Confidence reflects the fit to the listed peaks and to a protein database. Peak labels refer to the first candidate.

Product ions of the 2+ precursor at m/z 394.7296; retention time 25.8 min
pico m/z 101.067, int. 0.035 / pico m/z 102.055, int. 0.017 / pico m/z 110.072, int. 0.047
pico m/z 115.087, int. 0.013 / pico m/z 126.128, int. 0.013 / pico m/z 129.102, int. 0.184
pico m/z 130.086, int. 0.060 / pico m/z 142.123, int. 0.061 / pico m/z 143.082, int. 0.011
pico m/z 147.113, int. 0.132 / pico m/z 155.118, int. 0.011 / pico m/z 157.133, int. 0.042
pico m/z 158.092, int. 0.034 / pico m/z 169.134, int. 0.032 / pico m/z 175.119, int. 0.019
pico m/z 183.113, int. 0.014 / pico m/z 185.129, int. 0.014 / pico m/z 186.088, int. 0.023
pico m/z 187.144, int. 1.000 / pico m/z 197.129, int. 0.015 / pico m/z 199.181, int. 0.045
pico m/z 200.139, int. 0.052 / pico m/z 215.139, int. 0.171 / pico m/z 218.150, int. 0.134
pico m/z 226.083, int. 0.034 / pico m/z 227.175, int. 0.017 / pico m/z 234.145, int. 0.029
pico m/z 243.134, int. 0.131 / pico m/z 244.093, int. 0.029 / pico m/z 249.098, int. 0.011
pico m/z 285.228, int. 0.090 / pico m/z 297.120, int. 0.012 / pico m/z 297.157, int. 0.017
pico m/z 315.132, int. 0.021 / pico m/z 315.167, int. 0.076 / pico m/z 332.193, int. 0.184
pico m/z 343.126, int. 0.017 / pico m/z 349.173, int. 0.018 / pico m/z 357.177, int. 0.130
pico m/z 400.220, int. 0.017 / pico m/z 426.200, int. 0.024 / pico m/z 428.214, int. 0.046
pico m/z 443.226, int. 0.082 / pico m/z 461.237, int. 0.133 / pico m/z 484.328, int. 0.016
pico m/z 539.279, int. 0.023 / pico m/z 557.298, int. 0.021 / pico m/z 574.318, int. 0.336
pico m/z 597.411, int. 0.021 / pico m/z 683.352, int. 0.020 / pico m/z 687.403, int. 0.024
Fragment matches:
147.113	y1 +K
218.150	y2 +A
332.193	y3 +N
461.237	y4 +E
574.318	y5 +L
687.403	y6 +L
215.139	b2 +TL
129.102	y1-H2O
130.086	y1-NH3
200.139	y2-H2O
315.167	y3-NH3
443.226	y4-H2O
557.298	y5-NH3
197.129	b2-H2O
187.144	a2
158.092	internal-NA-CO
186.088	internal-NA
199.181	internal-LL-CO
226.083	internal-EN-H2O
227.175	internal-LL
243.134	internal-LE
244.093	internal-EN
297.120	internal-ENA-H2O
315.132	internal-ENA
357.177	internal-LEN
428.214	internal-LENA
102.055	imm(E)
Peptide matches:
1. TLLENAK (0.98)
Molecular formula: C34H61N9O12
Mass error: +0.9 ppm
Explained intensity: 84%
Bond coverage: 6 of 6
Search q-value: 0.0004
Neutral mass: 787.445 Da

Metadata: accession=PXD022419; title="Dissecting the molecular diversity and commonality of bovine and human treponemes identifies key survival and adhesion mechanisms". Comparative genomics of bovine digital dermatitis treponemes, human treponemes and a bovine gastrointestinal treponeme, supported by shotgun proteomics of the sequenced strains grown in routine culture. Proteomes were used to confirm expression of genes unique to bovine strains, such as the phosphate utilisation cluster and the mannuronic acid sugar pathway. Sample details: material: cell pellet. The digestion used trypsin. Spectra from Q Exactive.